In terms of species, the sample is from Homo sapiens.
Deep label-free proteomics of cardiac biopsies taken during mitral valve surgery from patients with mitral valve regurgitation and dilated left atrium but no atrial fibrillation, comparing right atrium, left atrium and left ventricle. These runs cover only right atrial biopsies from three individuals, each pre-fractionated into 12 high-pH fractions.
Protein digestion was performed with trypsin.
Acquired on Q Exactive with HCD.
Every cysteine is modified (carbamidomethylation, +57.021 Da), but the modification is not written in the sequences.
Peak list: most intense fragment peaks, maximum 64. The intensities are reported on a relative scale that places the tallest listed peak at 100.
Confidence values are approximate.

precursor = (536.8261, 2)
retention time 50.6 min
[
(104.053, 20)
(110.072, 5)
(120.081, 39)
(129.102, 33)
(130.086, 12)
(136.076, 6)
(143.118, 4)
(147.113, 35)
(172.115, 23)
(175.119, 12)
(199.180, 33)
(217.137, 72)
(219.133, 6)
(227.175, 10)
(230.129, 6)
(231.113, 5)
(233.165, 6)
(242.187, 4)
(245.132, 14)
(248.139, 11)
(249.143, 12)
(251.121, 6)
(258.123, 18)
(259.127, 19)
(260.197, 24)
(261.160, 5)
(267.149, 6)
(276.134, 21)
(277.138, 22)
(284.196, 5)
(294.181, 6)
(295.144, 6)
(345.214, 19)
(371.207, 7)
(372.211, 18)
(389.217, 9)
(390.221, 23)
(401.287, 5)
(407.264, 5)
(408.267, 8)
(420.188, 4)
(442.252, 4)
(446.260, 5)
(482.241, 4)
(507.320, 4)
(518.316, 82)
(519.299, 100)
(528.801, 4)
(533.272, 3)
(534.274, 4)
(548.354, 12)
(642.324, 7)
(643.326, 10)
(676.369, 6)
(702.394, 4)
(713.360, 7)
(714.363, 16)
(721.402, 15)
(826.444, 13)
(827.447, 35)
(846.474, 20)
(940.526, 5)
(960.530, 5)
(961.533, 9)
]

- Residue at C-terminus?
  Lysine, written K.

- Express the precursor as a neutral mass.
  1071.638 Da; that is (m/z − 1.00728) times 2.

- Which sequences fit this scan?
  LLGLMSLPTK
ID confidence: confident, 99%

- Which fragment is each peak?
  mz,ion
104.05,imm. M
129.10,y1-H2O
130.09,y1-NH3
147.11,y1
199.18,a2
227.18,b2
284.20,b3
345.21,y3
676.37,y6
846.47,y8

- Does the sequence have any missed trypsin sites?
  None were missed.

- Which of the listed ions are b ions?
  b2 and b3.

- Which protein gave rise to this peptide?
  Rabenosyn-5 (RBSN, Q9H1K0), residues 370 to 379.